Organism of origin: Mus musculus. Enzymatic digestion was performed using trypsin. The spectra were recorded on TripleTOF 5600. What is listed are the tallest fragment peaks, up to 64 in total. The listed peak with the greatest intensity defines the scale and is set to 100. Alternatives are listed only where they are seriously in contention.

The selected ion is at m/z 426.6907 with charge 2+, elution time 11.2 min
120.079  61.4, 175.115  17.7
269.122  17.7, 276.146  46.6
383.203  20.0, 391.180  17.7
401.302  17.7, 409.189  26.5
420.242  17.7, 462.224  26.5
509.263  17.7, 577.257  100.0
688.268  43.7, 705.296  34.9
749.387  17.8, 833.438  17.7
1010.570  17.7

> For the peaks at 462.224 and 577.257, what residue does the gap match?
A gap of 115.033 fits aspartate (D), residue mass 115.027.

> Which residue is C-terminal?
Lysine, symbol K.

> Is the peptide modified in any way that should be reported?
No, nothing to report.

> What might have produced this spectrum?
FQDADEK
Reliability: confident
Lower-ranked matches: nothing close

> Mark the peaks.
y3 +DEK at 391.180, y4 +A at 462.224, y5 +D at 577.257, y6 +Q at 705.296, b6-H2O at 688.268, immonium F at 120.079